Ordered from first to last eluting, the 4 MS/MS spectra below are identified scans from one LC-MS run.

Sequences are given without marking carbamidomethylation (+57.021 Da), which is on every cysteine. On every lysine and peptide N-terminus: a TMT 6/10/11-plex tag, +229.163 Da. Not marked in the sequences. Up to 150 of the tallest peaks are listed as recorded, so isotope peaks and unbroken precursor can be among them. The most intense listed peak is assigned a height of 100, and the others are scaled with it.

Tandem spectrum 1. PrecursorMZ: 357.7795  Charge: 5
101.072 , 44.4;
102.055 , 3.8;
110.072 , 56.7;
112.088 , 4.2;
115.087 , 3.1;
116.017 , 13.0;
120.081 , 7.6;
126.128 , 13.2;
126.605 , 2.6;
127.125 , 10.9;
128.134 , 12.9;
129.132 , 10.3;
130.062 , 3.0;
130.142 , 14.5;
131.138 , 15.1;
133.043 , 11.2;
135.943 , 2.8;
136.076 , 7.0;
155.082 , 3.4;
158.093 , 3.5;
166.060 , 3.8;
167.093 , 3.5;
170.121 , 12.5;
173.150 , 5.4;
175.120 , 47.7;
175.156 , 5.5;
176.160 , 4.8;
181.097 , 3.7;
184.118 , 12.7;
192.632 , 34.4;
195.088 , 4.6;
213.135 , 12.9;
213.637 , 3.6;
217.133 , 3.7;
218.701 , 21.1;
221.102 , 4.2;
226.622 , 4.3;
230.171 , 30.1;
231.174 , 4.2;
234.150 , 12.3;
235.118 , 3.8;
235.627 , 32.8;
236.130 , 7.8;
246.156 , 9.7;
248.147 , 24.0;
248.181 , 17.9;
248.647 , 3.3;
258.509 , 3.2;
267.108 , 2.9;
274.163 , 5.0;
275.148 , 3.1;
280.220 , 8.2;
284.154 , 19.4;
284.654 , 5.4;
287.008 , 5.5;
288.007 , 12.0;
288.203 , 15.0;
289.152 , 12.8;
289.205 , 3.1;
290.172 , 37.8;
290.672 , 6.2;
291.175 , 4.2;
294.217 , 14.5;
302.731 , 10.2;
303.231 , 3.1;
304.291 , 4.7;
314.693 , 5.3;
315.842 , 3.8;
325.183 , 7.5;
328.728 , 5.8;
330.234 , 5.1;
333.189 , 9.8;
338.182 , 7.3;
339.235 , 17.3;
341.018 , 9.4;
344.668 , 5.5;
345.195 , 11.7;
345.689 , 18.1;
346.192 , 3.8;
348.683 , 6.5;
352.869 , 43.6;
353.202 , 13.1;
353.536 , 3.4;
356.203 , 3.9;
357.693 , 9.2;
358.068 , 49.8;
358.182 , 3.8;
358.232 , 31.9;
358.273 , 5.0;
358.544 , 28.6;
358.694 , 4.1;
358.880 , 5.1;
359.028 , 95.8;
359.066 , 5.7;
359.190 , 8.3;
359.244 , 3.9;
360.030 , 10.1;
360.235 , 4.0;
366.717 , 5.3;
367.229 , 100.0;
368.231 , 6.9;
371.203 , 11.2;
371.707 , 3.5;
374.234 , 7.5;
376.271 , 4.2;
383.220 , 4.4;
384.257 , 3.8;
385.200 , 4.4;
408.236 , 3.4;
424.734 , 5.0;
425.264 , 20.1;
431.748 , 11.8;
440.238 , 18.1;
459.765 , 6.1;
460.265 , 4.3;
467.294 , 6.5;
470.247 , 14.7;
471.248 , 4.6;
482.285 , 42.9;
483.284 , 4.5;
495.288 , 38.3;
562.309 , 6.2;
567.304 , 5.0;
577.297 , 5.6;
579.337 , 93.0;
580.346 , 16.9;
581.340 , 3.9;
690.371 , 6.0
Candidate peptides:
1. KCDGCEHGHAR: 99%
Precursor mass error: -0.0 ppm
Assignments: immonium E (102.06); immonium H (110.07); immonium R-NH3 (112.09); reporter ion (126.13); reporter ion (127.13); reporter ion (128.13); reporter ion (129.13); reporter ion (130.14); reporter ion (131.14); immonium C(cam) (133.04); y1-NH3 (158.09); y1 (175.12); intact tag (230.17); intact tag+i (231.17); y2 (246.16); y5^2 (289.15); b1^2 (294.22); y6-H2O^2 (344.67); b2^2 (374.23); y3 (383.22); b3^2 (431.75); y4 (440.24); y5 (577.30)

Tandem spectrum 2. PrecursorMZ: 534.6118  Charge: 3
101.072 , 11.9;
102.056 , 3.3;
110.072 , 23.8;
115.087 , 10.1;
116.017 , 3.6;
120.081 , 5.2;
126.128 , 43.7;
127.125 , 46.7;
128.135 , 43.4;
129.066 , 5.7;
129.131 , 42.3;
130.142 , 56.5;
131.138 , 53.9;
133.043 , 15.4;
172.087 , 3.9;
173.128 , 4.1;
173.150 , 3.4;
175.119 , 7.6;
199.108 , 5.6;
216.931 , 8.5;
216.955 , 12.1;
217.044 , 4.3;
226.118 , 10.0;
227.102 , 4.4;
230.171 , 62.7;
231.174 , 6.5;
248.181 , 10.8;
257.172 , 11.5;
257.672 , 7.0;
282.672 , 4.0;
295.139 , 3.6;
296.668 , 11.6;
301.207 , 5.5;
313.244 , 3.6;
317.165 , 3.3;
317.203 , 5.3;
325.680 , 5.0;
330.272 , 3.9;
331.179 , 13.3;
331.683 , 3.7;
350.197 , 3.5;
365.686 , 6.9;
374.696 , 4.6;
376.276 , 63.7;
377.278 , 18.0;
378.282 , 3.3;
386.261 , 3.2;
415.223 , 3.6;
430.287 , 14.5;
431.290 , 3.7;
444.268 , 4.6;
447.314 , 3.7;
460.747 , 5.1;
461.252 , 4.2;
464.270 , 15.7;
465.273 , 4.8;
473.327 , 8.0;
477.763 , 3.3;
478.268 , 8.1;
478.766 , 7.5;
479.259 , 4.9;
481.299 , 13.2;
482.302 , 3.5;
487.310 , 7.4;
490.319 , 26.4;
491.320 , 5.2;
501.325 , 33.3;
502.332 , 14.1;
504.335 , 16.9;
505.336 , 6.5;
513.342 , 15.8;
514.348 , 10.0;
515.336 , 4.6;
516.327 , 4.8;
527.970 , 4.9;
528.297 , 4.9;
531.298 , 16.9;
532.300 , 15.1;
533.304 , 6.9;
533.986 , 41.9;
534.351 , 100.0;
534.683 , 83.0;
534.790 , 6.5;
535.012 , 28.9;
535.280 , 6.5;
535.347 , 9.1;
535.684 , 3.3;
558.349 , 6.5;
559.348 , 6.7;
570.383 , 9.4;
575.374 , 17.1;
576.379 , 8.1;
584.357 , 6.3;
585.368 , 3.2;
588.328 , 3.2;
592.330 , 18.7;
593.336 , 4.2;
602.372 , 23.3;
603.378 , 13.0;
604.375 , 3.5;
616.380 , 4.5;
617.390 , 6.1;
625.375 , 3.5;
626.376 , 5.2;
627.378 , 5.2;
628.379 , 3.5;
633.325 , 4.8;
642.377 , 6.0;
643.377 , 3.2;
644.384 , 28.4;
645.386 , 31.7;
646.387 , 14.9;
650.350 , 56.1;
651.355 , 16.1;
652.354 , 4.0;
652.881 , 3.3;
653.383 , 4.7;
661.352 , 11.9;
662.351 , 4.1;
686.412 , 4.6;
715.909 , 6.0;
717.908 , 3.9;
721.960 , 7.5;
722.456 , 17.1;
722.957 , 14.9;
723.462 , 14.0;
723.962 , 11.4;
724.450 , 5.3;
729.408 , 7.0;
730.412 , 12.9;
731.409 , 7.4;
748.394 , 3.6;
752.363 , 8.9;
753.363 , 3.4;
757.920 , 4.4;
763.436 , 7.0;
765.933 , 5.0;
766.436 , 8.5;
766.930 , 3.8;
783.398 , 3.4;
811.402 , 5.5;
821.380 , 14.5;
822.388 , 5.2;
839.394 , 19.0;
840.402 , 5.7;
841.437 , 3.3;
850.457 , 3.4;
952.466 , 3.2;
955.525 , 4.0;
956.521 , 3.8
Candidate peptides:
1. AYQCSICNK: 99%
Precursor mass error: +1.8 ppm
Assignments: immonium Q (101.07); reporter ion (126.13); reporter ion (127.13); reporter ion (128.14); reporter ion (129.13); reporter ion (130.14); reporter ion (131.14); immonium C(cam) (133.04); intact tag (230.17); intact tag+i (231.17); b1 (301.21); y3-NH3^2 (317.17); y3^2 (325.68); y1 (376.28); y1+i (377.28); y1+2i (378.28); b2 (464.27); b2+i (465.27); y2 (490.32); y2+i (491.32); b3 (592.33); b3+i (593.34); y3-NH3 (633.33); y3 (650.35); y3+i (651.36); y3+2i (652.35); b4 (752.36); b4+i (753.36); y4 (763.44); a5 (811.40); b5-H2O (821.38); b5-H2O+i (822.39); b5 (839.39); b5+i (840.40); y5 (850.46); b6 (952.47)

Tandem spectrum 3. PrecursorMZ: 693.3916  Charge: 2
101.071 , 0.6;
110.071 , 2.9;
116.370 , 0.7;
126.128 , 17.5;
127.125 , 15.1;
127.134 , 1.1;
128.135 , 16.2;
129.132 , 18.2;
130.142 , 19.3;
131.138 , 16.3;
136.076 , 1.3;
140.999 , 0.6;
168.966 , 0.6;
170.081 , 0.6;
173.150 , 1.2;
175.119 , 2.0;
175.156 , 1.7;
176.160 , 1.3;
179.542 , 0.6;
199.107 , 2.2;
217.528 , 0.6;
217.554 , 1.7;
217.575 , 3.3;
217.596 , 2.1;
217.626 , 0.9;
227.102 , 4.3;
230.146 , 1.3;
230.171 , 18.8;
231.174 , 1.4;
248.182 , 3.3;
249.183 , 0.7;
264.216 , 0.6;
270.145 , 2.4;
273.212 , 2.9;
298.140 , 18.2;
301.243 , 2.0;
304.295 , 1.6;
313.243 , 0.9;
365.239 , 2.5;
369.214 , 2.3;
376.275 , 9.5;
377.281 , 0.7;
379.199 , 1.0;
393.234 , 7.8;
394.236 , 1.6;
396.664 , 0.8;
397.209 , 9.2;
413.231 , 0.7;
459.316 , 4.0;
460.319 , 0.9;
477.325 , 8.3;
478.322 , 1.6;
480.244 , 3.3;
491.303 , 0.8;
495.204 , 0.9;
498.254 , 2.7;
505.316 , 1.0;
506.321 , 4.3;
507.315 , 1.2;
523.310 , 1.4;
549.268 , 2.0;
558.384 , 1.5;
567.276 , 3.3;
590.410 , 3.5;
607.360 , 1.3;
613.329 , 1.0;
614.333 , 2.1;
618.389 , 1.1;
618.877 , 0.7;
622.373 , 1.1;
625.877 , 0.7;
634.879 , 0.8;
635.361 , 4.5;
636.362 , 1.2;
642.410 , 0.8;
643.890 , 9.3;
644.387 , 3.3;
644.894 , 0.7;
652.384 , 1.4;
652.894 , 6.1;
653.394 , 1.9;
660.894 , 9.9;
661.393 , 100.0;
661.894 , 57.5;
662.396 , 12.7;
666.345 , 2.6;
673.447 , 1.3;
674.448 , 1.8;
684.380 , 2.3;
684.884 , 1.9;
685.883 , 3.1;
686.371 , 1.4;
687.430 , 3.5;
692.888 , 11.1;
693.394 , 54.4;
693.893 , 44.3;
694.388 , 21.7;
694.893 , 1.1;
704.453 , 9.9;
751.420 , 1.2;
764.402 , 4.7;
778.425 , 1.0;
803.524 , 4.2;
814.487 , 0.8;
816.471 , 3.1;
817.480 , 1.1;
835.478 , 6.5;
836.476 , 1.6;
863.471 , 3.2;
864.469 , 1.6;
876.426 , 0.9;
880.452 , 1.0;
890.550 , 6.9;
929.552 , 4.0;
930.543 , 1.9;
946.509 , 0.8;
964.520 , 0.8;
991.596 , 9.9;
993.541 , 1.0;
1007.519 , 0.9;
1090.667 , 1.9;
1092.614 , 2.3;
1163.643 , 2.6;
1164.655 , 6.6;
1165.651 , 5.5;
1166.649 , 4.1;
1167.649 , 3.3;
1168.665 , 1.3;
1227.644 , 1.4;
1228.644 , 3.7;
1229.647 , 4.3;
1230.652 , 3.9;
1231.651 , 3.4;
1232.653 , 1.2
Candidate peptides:
1. YLEEVM(+15.99)K: 90%
Precursor mass error: +0.6 ppm
Assignments: reporter ion (126.13); reporter ion (127.13); reporter ion (127.13); reporter ion (128.14); reporter ion (129.13); reporter ion (130.14); reporter ion (131.14); immonium Y (136.08); intact tag (230.17); intact tag+i (231.17); a1 (365.24); y1 (376.28); y1+i (377.28); b1 (393.23); b1+i (394.24); a2 (478.32); b2 (506.32); y2 (523.31); y3-CH4SO (558.38); a3 (607.36); y3 (622.37); b3 (635.36); b3+i (636.36); p-CH4SO^2 (661.39); p-CH4SO^2+i (661.89); p-CH4SO^2+2i (662.40); p-H2O^2 (684.38); p-H2O^2+i (684.88); p^2 (693.39); p^2+i (693.89); y4 (751.42); b4 (764.40); a5 (835.48); a5+i (836.48); b5 (863.47); b5+i (864.47); y5 (880.45); y6-CH4SO (929.55); b6-CH4SO (946.51); y6 (993.54)

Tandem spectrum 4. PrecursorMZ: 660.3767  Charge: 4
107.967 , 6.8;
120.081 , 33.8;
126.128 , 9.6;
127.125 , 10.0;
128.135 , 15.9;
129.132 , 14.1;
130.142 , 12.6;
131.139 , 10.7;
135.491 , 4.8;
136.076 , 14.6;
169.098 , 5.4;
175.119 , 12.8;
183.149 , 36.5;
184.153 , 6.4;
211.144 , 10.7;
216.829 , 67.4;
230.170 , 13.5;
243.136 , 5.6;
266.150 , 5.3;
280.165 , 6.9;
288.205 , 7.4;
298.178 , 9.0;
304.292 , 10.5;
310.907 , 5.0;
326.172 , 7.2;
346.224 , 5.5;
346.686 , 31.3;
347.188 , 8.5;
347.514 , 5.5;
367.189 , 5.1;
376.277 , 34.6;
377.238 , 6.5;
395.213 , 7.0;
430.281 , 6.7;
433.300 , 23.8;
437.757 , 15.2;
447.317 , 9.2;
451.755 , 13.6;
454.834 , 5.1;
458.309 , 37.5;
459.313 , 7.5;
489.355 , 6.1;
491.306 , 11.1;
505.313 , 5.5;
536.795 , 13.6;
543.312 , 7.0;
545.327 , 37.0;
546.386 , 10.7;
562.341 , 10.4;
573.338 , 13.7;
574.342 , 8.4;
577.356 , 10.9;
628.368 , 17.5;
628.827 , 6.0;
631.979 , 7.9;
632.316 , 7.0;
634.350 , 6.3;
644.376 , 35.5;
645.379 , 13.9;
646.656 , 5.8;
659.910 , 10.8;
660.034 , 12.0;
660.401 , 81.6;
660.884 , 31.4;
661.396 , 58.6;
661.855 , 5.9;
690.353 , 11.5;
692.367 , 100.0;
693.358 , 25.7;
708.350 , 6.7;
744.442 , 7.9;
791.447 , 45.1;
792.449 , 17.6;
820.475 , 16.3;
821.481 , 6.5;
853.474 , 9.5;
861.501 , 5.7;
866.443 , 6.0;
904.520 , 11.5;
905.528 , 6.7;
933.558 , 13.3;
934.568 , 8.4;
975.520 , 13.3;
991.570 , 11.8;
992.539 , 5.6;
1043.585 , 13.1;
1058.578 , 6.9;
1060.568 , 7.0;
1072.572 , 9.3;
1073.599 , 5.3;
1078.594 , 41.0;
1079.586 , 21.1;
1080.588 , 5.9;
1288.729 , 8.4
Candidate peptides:
1. TVFVSGLPPAPALSPPSFDLAGLR: 90%
Precursor mass error: +1.7 ppm
Assignments: immonium F (120.08); reporter ion (126.13); reporter ion (127.13); reporter ion (128.14); reporter ion (129.13); reporter ion (130.14); reporter ion (131.14); y1 (175.12); intact tag (230.17); int(PPA) (266.15); int(LSP-H2O) (280.17); y2 (288.21); int(LSP) (298.18); b2 (430.28); y10^2 (536.80); b3 (577.36); y6 (644.38); y6+i (645.38); y7 (791.45); y7+i (792.45); b6 (820.48); b6+i (821.48); y17^2 (853.47); b7 (933.56); b7+i (934.57); y9 (975.52); y10 (1072.57)

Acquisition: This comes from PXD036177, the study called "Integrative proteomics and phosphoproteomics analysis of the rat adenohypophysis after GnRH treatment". Sample species: Rattus norvegicus. Peptides were produced with trypsin as the protease. Precursors were fragmented using HCD; instrument: Q Exactive HF.